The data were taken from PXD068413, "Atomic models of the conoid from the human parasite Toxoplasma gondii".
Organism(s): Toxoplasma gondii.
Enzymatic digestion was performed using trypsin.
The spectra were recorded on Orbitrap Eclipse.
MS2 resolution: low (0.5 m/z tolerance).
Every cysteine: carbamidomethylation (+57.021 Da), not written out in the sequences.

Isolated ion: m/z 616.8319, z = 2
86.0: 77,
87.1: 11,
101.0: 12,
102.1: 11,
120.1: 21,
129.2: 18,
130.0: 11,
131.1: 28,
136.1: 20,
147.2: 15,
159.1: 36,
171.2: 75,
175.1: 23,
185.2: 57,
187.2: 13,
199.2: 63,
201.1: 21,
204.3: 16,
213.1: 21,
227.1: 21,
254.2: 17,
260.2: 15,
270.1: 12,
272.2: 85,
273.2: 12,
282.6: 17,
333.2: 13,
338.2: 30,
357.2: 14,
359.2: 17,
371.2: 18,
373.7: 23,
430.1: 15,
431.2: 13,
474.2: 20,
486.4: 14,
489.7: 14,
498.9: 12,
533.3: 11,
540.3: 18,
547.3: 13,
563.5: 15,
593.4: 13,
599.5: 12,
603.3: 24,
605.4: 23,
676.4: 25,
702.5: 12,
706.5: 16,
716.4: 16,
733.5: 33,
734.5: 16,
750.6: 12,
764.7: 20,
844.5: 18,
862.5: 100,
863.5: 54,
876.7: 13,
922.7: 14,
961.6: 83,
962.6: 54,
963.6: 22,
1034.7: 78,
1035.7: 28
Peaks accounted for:
| m/z | ion |
|---|---|
| 147.2 | y1 +K |
| 260.2 | y2 +L |
| 359.2 | y3 +V |
| 474.2 | y4 +D |
| 605.4 | y5 +M |
| 733.5 | y6 +Q |
| 862.5 | y7 +E |
| 961.6 | y8 +V |
| 159.1 | b2 +SA |
| 272.2 | b3 +L |
| 371.2 | b4 +V |
| 129.2 | y1-H2O |
| 716.4 | y6-NH3 |
| 254.2 | b3-H2O |
| 131.1 | a2 |
| 86.0 | Imm-L/I |
| 734.5 | y6 isotope |
| 863.5 | y7 isotope |
| 962.6 | y8 isotope |
Peptide call: SALVEQMDVLK - confident, 99%
Calculated monoisotopic mass: 1231.6482 Da; Precursor mass error: +0.8 ppm; Backbone bonds with an ion: 9 of 10; Source protein: Uncharacterized protein (TGME49_319510, A0A125YM63); Position in protein: 166-176; Taxon: Toxoplasma gondii; Observed mass: 1231.649 Da; Residues the ladder does not order: S1-A2